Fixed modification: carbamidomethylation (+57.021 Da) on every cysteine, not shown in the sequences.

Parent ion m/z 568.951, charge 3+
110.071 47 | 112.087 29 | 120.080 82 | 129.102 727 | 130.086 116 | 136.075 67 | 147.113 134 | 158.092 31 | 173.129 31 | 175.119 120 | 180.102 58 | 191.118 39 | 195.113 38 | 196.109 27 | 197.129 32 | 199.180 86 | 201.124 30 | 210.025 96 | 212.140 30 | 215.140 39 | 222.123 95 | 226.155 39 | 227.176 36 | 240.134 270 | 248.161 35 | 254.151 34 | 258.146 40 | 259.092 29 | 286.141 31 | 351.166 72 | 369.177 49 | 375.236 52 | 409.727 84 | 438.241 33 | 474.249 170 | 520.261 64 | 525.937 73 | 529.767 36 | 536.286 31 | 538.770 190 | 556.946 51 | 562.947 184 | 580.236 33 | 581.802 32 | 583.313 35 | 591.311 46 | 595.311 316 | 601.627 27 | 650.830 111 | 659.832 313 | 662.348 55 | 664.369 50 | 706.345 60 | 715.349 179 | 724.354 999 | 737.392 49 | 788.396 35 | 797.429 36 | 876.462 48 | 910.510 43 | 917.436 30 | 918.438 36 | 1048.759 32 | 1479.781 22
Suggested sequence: EKEELEERASELSR - firm, 99%
Modified residues: none
Formula: C69H117N21O29
Theoretical neutral mass: 1703.8326 Da
Cleavages seen: 11 of 13
Protein match: F-box only protein 41 (FBXO41, Q8TF61)
Position in protein: 261-274
Stretches of unproven order: S10-E11, L12-S13
Assigned peaks: immonium R-NH3 = 112.087; y1-NH3 = 158.092; int(LS-CO) = 173.129; y1 = 175.119; int(LS) = 201.124; b2-H2O = 240.134; b2 = 258.146; int(EE) = 259.092; b3-H2O = 369.177; y3 = 375.236; y7^2 = 409.727; y8^2 = 474.249; y13^3 = 525.937; y9-H2O^2 = 529.767; y9^2 = 538.770; parent-H2O^3 = 562.947; y5 = 591.311; y10^2 = 595.311; y11-H2O^2 = 650.830; y11^2 = 659.832; y6 = 662.348; y12-H2O^2 = 715.349; y12^2 = 724.354; y13^2 = 788.396

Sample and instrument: Sample species: Homo sapiens. Sample details: clinical group: histologically normal; time: adult; material: frontal cortex; extract: basic reversed-phase peptide fractionation; method: basic reversed-phase fractionation, LTQ Orbitrap Elite; fraction: 05. Protease: trypsin. The technique used to fragment the peptides was HCD.